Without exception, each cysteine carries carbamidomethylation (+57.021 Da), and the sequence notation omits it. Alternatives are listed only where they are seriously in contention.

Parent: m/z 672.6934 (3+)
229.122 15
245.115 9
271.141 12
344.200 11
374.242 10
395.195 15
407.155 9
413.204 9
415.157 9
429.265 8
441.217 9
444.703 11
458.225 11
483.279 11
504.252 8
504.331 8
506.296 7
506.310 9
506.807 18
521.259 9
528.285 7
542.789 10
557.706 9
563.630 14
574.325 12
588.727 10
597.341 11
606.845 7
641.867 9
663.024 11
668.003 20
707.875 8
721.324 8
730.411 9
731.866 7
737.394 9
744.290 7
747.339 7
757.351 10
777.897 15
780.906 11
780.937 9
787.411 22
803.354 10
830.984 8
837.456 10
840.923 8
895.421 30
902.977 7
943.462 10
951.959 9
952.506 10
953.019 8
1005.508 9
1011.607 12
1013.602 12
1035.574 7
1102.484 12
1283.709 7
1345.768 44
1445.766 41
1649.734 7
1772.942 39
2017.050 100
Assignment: ITLENYAEAPIQVEAAKR (confidence 0.60)
Precursor neutral mass: 2015.058 Da
Ions assigned:
506.30 y9++
563.63 y15+++
574.33 y5
597.34 y11-H2O++
641.87 y12++
787.41 b7-H2O
1005.51 b9
1011.61 y9
1445.77 y13

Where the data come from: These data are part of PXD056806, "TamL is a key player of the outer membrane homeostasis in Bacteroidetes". The sample is from Flavobacterium johnsoniae. Sample details: medium: CYE medium. Proteins were proteolysed with trypsin. Instrument = timsTOF Pro.